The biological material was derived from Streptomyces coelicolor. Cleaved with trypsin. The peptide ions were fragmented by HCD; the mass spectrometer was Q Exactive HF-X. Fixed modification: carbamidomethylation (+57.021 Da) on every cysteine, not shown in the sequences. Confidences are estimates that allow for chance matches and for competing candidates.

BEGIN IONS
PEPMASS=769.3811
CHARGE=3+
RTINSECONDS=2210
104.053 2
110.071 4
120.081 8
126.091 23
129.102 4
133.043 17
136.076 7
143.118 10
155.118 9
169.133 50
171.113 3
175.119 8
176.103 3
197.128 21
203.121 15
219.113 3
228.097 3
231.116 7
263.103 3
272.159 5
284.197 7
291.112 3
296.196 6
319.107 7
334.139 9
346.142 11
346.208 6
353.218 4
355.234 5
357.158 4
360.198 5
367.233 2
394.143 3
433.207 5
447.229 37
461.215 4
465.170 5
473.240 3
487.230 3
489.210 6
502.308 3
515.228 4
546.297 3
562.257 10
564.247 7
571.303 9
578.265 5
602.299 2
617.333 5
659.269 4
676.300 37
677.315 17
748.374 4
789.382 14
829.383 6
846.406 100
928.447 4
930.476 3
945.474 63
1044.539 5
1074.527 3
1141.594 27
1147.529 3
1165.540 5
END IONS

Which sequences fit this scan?
1. VMDFALK[+42.0106]TGCPVVGINDSGGAR | 99%

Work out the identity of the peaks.
104.053 is imm M; 120.081 is imm F; 126.091 is imm K(ac)-NH3; 133.043 is imm C(cam); 143.118 is imm K(ac); 169.133 is int PV-CO; 171.113 is int GI; 175.119 is y1; 197.128 is int PV; 203.121 is a2; 219.113 is int FA; 231.116 is b2; 263.103 is int DF; 272.159 is int K[+42.0106]T; 284.197 is int LK[+42.0106]; 296.196 is int PVV; 319.107 is int TGC; 334.139 is int DFA; 346.142 is b3; 353.218 is int PVVG; 355.234 is int ALK[+42.0106]; 357.158 is int CPV; 360.198 is y4; 394.143 is int MDF; 447.229 is y5; 473.240 is y10++; 489.210 is int K[+42.0106]TGC; 562.257 is y6; 564.247 is b5; 571.303 is y12++; 659.269 is y7-NH3; 676.300 is y7; 789.382 is y8; 829.383 is y9-NH3; 846.406 is y9; 928.447 is y10-NH3; 930.476 is b8-H2O; 945.474 is y10; 1044.539 is y11; 1141.594 is y12; 1147.529 is b10-H2O; 1165.540 is b10

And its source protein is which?
Propionyl-CoA carboxylase complex B subunit (pccB, Q7AKI7), residues 124 to 145.

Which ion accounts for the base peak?
The ion y9 gives the peak at m/z 846.406; it corresponds to the last 9 residues (GINDSGGAR), charge 1+.

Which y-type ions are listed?
y1, y4, y5, y6, y7, y8, y9, y10, y11 and y12.